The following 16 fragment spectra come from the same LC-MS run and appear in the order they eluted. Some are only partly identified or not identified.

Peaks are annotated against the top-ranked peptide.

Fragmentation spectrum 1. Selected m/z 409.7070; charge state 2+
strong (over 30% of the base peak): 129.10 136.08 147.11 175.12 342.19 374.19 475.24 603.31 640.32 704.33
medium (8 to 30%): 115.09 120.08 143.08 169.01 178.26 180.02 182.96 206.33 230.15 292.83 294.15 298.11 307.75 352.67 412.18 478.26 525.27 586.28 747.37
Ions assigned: 129.10 = y1-H2O | 374.19 = y7(2+) | 147.11 = y1 | 342.19 = y7-CH4SO(2+) | 294.15 = y2 | 115.09 = a2 | 478.26 = y4 | 143.08 = b2 | 747.37 = y7 | 525.27 = b6 | 230.15 = y2-CH4SO | 412.18 = b5
Peptide call: AATD(-h2o)ALM(ox)K (0.55) / AAT(-h2o)DALM(ox)K (0.35)

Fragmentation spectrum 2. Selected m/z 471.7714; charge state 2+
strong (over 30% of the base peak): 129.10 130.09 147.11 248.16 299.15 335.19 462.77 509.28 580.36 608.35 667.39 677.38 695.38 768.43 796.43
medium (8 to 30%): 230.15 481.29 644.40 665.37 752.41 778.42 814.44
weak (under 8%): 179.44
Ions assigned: 147.11 = y1 | 129.10 = y1-H2O | 608.35 = b5 | 695.38 = b6 | 509.28 = b4 | 130.09 = y1-NH3 | 768.43 = a7 | 580.36 = a5 | 677.38 = b6-H2O | 335.19 = y3 | 248.16 = y2 | 299.15 = b2 | 667.39 = a6 | 796.43 = b7 | 462.77 = precursor-H2O(2+) | 778.42 = b7-H2O | 481.29 = a4 | 644.40 = y6 | 230.15 = y2-H2O
Peptide call: (fo)-NRPIVSTK (0.90)
Modified residues: formylation on the N-terminus | Theoretical neutral mass: 941.5294 Da | Matched intensity: 94% | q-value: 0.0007

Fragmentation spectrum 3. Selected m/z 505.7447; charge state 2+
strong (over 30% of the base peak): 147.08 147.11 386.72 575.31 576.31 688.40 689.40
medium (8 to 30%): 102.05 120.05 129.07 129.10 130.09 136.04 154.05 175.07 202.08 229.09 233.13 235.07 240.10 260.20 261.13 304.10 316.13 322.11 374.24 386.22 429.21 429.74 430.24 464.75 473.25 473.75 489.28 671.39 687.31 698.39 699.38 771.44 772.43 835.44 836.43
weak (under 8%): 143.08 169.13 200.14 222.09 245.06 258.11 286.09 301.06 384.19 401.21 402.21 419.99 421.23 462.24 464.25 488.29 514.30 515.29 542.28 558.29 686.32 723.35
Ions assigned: 576.31 = y5 13C | 575.31 = y5 | 688.40 = y6 | 147.08 = a2 | 147.11 = y1 | 772.43 = y7-CH4SO 13C | 836.43 = y7 13C | 175.07 = b2 | 322.11 = b3 | 130.09 = y1-NH3 | 473.75 = precursor-CH4SO(2+) 13C | 129.10 = y1-H2O | 374.24 = y3 | 304.10 = b3-H2O | 771.44 = y7-CH4SO | 260.20 = y2 | 316.13 = int(SNN) | 429.21 = int(LSNN) | 473.25 = precursor-CH4SO(2+) | 835.44 = y7 | 558.29 = y5-NH3 | 488.29 = y4 | 258.11 = b3-CH4SO
Peptide call: SSM(ox)LSNNIK isolated at M+1 (0.60) / SSM(ox)LSN(deam)NIK (0.05)

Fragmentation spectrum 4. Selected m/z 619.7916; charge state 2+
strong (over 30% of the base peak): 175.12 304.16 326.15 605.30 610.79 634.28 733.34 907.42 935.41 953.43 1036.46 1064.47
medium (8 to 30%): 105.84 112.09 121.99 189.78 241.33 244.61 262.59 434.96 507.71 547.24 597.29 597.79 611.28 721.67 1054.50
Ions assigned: 610.79 = precursor-H2O(2+) | 175.12 = y1 | 304.16 = y2 | 935.41 = b8 | 634.28 = y5 | 1064.47 = b9 | 953.43 = y8 | 907.42 = a8 | 733.34 = y6 | 1036.46 = y9-H2O | 605.30 = b5 | 326.15 = b3-NH3 | 112.09 = R-NH3 immonium | 547.24 = y4 | 611.28 = precursor-NH3(2+)
Peptide call: (fo)-RTGYVSNEER (0.90)
Modified residues: formylation on the N-terminus | Theoretical neutral mass: 1237.5687 Da | Matched intensity: 75% | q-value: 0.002

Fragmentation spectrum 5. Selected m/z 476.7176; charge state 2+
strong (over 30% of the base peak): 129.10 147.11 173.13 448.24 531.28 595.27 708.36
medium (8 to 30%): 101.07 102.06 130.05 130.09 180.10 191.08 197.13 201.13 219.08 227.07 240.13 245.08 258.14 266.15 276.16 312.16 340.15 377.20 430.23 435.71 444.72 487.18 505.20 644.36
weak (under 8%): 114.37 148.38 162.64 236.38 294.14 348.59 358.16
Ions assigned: 595.27 = y5 | 448.24 = y4 | 531.28 = y5-CH4SO | 173.13 = int(SL-CO) | 708.36 = y6 | 129.10 = y1-H2O | 147.11 = y1 | 644.36 = y6-CH4SO | 227.07 = b2-H2O | 130.09 = y1-NH3 | 377.20 = y3 | 340.15 = b3-H2O | 276.16 = y2 | 258.14 = y2-H2O | 102.06 = E immonium | 245.08 = b2 | 219.08 = int(M(ox)A) | 430.23 = y4-H2O | 487.18 = b4-H2O | 201.13 = int(SL) | 130.05 = a1 | 444.72 = precursor-CH4SO(2+) | 505.20 = b4 | 191.08 = int(M(ox)A-CO) | 358.16 = b3
Peptide call: (fo)-ESLM(ox)ATEK (0.85) / ES(fo)LM(ox)ATEK (0.05)
Modified residues: formylation on the N-terminus and oxidation on M4 | Theoretical neutral mass: 951.4219 Da | Matched intensity: 84%

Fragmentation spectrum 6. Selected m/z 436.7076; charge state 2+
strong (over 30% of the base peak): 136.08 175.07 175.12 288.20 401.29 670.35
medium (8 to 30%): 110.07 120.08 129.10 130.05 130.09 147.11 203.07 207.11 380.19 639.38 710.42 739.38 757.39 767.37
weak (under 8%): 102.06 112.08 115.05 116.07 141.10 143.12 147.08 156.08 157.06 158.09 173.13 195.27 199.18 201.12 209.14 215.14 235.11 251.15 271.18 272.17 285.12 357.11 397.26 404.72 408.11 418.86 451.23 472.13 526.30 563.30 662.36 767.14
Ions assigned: 670.35 = y6 | 175.07 = a2 | 401.29 = y3 | 175.12 = y1 | 288.20 = y2 | 757.39 = y7 | 739.38 = y7-H2O | 203.07 = b2 | 271.18 = y2-NH3 | 158.09 = y1-NH3 | 357.11 = b4-H2O | 472.13 = b5
Peptide call: DSDGD(-h2o)ILR (0.45) / DSD(-h2o)GDILR (0.45)

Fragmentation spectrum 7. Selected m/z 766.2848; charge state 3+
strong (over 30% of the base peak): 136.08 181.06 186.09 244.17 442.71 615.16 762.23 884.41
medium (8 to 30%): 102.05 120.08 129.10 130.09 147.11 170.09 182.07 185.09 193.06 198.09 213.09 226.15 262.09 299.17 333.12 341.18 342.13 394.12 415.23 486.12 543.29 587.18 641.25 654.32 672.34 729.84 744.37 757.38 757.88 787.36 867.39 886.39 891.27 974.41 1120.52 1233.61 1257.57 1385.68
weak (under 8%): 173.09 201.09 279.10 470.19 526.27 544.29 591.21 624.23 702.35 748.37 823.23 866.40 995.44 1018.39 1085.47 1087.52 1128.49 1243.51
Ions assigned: 884.41 = y8 | 762.23 = b6 | 442.71 = y8(2+) | 244.17 = y2 | 615.16 = b5 | 136.08 = Y immonium | 186.09 = int(QG) | 891.27 = b7 | 787.36 = y7 | 262.09 = b2 | 415.23 = y4 | 147.11 = y1 | 102.05 = E immonium | 672.34 = y6 | 129.10 = y1-H2O | 543.29 = y5 | 641.25 = int(PDEQGN) | 120.08 = F immonium | 486.12 = b4 | 394.12 = int(YDD) | 213.09 = int(PD) | 654.32 = y6-H2O | 867.39 = y8-NH3 | 130.09 = y1-NH3 | 226.15 = y2-H2O | 341.18 = y3-NH3 | 333.12 = b3 | 342.13 = int(DEP) | 198.09 = b2-CH4SO | 185.09 = int(PD-CO) | 279.10 = int(YD) | 1128.49 = y10 | 1018.39 = y17(2+) | 1243.51 = y11 | 526.27 = y5-NH3 | 995.44 = y9-H2O | 470.19 = int(PDEQ) | 866.40 = y8-H2O
Peptide call: NM(ox)AEEFEYDDEPDEQGNPK + an aluminium ion in place of three protons (+23.958 Da) (site open) (0.90)

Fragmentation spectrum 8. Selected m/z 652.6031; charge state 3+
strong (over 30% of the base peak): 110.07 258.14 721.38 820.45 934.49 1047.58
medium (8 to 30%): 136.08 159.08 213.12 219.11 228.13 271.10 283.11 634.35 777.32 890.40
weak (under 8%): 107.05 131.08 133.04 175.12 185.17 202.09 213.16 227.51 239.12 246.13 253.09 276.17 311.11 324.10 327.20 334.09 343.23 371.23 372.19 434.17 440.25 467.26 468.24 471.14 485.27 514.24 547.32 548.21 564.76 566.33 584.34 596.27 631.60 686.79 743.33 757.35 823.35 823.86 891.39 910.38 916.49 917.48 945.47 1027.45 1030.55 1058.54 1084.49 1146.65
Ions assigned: 110.07 = H immonium | 283.11 = a2 | 271.10 = y2 | 777.32 = y6 | 136.08 = Y immonium | 890.40 = y7 | 311.11 = b2 | 686.79 = y11(2+) | 1027.45 = y8 | 471.14 = b3 | 564.76 = y9(2+) | 743.33 = y12(2+) | 133.04 = C(cam) immonium | 823.35 = y13(2+) | 514.24 = y8(2+) | 548.21 = y4 | 253.09 = y2-H2O | 434.17 = y3
Peptide call: M(ox)YC(cam)IEDTHLTQNYHD (0.98)
Modified residues: oxidation on M1 and carbamidomethylation on C3 | Theoretical neutral mass: 1954.7826 Da | Matched intensity: 21% | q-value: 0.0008

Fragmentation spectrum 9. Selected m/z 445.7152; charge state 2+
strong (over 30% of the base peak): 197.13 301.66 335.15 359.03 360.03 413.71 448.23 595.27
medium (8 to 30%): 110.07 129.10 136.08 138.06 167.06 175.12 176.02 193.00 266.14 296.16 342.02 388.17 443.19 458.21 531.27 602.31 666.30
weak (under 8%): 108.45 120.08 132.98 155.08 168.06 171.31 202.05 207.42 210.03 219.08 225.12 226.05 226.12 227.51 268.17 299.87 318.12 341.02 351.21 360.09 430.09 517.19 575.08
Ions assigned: 448.23 = y3 | 413.71 = precursor-CH4SO(2+) | 335.15 = y2 | 197.13 = a2 | 595.27 = y4 | 602.31 = y5-CH4SO | 175.12 = y1 | 296.16 = b3 | 666.30 = y5 | 531.27 = y4-CH4SO | 443.19 = b4 | 225.12 = b2 | 318.12 = y2-NH3 | 268.17 = a3
Peptide call: (pyro)-ELAM(ox)LC(cam)R (0.75)

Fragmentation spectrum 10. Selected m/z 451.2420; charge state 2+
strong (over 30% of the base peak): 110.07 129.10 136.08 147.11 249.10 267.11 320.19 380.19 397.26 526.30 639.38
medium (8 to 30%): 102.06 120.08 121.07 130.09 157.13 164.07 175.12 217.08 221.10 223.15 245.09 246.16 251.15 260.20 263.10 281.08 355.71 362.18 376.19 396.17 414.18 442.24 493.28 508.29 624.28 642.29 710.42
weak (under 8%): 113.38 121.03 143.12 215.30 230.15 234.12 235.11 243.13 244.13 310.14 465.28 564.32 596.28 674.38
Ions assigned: 639.38 = y5 | 526.30 = y4 | 380.19 = int(LEH) | 267.11 = int(EH) | 136.08 = Y immonium | 129.10 = y1-H2O | 397.26 = y3 | 147.11 = y1 | 110.07 = H immonium | 249.10 = int(EH-H2O) | 320.19 = y5(2+) | 508.29 = y4-H2O | 710.42 = y6 | 260.20 = y2 | 251.15 = int(HL) | 164.07 = a1 | 130.09 = y1-NH3 | 263.10 = b2 | 642.29 = b5 | 493.28 = int(LEHL) | 624.28 = b5-H2O | 102.06 = E immonium | 442.24 = precursor-H2O(2+) | 355.71 = y6(2+) | 245.09 = b2-H2O | 223.15 = int(HL-CO) | 362.18 = int(LEH-H2O) | 376.19 = b3 | 235.11 = a2 | 243.13 = int(LE)
Peptide call: (fo)-YALEHLK (0.90)
Modified residues: formylation on the N-terminus | Theoretical neutral mass: 900.4705 Da | Matched intensity: 80% | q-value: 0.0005

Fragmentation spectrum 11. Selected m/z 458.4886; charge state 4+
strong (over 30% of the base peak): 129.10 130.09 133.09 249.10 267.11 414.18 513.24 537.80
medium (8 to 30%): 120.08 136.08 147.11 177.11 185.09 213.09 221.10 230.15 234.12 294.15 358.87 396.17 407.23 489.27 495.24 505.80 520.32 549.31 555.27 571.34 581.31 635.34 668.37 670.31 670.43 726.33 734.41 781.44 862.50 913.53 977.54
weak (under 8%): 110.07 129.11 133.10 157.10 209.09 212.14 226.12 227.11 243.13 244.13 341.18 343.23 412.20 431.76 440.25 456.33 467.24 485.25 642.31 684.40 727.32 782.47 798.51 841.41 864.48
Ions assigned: no assignments
Peptide call: no confident match

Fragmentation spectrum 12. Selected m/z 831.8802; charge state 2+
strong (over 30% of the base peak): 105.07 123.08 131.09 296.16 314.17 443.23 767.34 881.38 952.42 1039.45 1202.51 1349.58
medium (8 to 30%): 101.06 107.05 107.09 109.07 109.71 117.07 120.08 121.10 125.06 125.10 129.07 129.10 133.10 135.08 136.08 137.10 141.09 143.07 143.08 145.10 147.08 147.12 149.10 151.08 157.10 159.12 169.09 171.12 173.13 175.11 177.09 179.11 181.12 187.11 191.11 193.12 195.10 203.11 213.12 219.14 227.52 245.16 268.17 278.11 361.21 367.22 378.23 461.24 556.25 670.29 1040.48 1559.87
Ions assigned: 1039.45 = y9 | 1202.51 = y10 | 767.34 = y6 | 443.23 = b4-H2O | 296.16 = b3-H2O | 314.17 = b3 | 881.38 = y7 | 952.42 = y8 | 1349.58 = y11 | 213.12 = b2 | 136.08 = Y immonium | 461.24 = b4 | 120.08 = F immonium | 670.29 = y5 | 556.25 = y4
Peptide call: (fo)-LATFYSANPNHEDR (0.90)
Modified residues: formylation on the N-terminus | Theoretical neutral mass: 1661.7434 Da | Matched intensity: 42% | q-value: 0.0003

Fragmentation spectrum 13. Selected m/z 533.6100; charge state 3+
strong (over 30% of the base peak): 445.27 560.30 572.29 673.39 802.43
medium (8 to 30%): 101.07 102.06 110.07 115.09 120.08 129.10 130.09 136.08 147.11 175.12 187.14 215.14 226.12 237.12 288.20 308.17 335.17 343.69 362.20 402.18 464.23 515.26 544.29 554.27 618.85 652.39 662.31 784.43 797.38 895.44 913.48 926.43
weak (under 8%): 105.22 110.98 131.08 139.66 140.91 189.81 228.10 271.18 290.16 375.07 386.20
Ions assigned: no assignments
Peptide call: unassigned

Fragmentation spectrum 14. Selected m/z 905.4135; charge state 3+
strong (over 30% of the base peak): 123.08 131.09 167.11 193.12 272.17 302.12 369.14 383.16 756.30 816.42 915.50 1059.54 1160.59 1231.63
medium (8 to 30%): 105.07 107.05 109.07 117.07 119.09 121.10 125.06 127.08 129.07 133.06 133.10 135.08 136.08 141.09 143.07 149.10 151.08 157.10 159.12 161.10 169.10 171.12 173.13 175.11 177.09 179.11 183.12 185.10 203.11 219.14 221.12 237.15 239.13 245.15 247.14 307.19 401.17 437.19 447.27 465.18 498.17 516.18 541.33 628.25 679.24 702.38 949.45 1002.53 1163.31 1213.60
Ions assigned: 1059.54 = y10 | 1231.63 = y12 | 1160.59 = y11 | 272.17 = y2 | 756.30 = int(PGM(ox)YYQ) | 302.12 = int(PGM(ox)) | 816.42 = y7 | 915.50 = y8 | 369.14 = b4 | 1002.53 = y9 | 628.25 = int(PGM(ox)YY) | 465.18 = int(PGM(ox)Y) | 516.18 = b5 | 679.24 = b6 | 702.38 = y6 | 401.17 = int(PSES) | 136.08 = Y immonium | 498.17 = b5-H2O | 1213.60 = y12-H2O
Peptide call: (fo)-DAPGM(ox)YYQPSESIATGSVNSETIPR (0.35)

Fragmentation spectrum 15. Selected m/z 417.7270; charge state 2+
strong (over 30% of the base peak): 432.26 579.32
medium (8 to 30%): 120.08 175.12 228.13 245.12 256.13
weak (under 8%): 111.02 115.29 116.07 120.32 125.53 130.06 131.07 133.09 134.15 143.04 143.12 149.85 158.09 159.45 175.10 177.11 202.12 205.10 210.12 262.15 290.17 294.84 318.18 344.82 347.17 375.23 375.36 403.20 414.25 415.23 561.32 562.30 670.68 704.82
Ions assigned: 579.32 = y5 | 432.26 = y4 | 228.13 = a3 | 256.13 = b3 | 120.08 = F immonium | 175.12 = y1 | 245.12 = y2-NH3 | 262.15 = y2 | 375.23 = y3 | 562.30 = y5-NH3 | 415.23 = y4-NH3 | 205.10 = int(FG) | 290.17 = y5(2+) | 403.20 = b4 | 318.18 = int(GIF) | 561.32 = y5-H2O | 143.04 = b2 | 158.09 = y1-NH3 | 414.25 = y4-H2O
Peptide call: (fo)-GGIFGLSR (0.85)
Modified residues: formylation on the N-terminus | Theoretical neutral mass: 833.4396 Da | Matched intensity: 88% | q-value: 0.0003

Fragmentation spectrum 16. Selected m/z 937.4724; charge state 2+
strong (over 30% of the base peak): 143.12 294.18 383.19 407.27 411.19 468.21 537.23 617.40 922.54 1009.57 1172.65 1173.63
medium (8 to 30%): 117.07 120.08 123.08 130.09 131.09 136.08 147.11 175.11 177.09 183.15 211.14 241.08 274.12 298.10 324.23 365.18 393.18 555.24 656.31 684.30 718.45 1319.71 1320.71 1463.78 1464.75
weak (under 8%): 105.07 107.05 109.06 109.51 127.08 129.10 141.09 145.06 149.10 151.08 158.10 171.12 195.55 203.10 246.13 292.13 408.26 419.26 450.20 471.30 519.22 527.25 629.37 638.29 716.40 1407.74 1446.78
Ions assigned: 383.19 = a4 | 617.40 = y5 | 468.21 = b5 | 537.23 = b6-H2O | 411.19 = b4 | 1009.57 = y9 | 294.18 = y2 | 1172.65 = y10 | 407.27 = y3 | 922.54 = y8 | 718.45 = y6 | 684.30 = b7-H2O | 1320.71 = y11 13C | 147.11 = y1 | 120.08 = F immonium | 1319.71 = y11 | 555.24 = b6 | 211.14 = int(PI) | 130.09 = y1-NH3 | 324.23 = int(PIL) | 298.10 = b3 | 274.12 = int(GSF-H2O) | 183.15 = int(PI-CO) | 136.08 = Y immonium | 393.18 = b4-H2O | 241.08 = b2 | 1463.78 = y13 | 527.25 = a6 | 471.30 = int(PILF) | 292.13 = int(GSF) | 129.10 = y1-H2O | 450.20 = b5-H2O | 145.06 = int(GS)
Peptide call: (pyro)-EEGIGSFYSGFTPILFK (0.75)

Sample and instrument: Sample from Saccharomyces cerevisiae. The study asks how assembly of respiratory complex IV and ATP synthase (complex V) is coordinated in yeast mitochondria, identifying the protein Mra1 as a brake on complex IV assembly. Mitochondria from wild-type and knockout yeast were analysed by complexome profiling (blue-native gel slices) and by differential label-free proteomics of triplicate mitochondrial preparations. Experimental condition: material: mitochondria. Protease for the digest: trypsin. Instrument = Orbitrap Exploris 480.